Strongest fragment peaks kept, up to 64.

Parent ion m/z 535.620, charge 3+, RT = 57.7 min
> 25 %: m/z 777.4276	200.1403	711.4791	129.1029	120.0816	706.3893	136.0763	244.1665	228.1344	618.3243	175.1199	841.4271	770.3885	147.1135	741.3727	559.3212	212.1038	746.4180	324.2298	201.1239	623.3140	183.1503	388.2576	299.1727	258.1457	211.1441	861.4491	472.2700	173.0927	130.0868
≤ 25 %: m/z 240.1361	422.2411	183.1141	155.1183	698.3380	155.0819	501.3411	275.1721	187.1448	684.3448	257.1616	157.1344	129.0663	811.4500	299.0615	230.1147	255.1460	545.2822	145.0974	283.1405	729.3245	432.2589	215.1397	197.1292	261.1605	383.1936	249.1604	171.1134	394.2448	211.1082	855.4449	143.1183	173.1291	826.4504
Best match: GATALEM[Oxidation]GM[Oxidation]PLLLQK (0.99)
Modified residues: oxidation on M7 and oxidation on M9
Formula: C69H121N17O22S2
Calculated mass: 1603.8314 Da
Backbone bonds with an ion: 7 of 14
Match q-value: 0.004
Stretches of unproven order: G1-A2, A4-M9, P10-L11
Fragment matches:
711.4791,y_6
129.1029,y_1-H2O
147.1135,y_1
212.1038,b_3-H2O
388.2576,y_3
258.1457,y_2-NH3
130.0868,y_1-NH3
501.3411,y_4
275.1721,y_2
257.1616,y_2-H2O
129.0663,b_2
230.1147,b_3
283.1405,b_4-H2O
729.3245,b_8-H2O
Probably mixed in: ARPFPDGLAEDIDKGEVSAR (4+, m/z 536.53): y_1 175.1199, y_4 432.2589, b_4 472.2700, y_6 618.3243, b_6 684.3448, b_7 741.3727, y_7 746.4180, y_8 861.4491

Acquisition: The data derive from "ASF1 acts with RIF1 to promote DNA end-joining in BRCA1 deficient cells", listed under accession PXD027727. organism=Homo sapiens. Experimental condition: strain: HEK293T; material: cells; genotype: SFB tag knock-in at endogenous RIF1 N-terminus; treatment: bait: SFB-RIF1; extract: chromatin fraction, tandem affinity purification. Proteolysis was carried out with trypsin. Acquired on Q Exactive HF with HCD.